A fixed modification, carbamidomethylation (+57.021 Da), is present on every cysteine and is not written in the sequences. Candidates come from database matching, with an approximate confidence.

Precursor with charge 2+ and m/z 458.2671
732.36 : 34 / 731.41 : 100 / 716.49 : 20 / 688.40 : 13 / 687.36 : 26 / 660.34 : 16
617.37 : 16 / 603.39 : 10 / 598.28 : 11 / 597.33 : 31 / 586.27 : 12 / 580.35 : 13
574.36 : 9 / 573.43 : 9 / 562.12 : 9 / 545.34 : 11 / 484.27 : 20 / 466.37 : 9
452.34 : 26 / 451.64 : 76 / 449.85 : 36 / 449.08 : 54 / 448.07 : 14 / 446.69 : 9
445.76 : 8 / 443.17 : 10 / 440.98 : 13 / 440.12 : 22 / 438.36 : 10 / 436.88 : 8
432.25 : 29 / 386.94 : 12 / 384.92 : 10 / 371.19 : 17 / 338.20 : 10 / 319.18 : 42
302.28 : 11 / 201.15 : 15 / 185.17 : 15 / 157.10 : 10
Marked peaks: a2 or y1-H2O 157.10 | b2 185.17 | y3 319.18 | b4 371.19 | y4 432.25 | precursor-H2O++ 449.08 | b5 484.27 | y5 545.34 | b6 597.33 | b6 M+1 598.28 | y6 660.34 | y7 731.41 | y7 M+1 732.36
Proposed peptides:
1) AIADILGSR | 99%
Mods: none; Elemental formula: C39H70N12O13; Calculated monoisotopic mass: 914.5185 Da; Precursor mass error: +1.2 ppm; Cleavages seen: 5 of 8; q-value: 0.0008; From protein: Protoporphyrinogen oxidase (KP509_34G041000, A0A8T2QL57); Protein positions: 329-337; Species: Ceratopteris richardii; Measured neutral mass: 914.520 Da; Residues the ladder does not order: A1-I2, G7-R9

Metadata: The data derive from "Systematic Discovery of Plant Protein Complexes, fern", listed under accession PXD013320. The sample was sourced from Ceratopteris richardii. Sample conditions: run type: fraction series; material: frond extract; extract: native extract, size exclusion chromatography. Digestion of the proteins employed trypsin. Analysis was carried out on Orbitrap Fusion. MS2 resolution: low (0.5 m/z tolerance).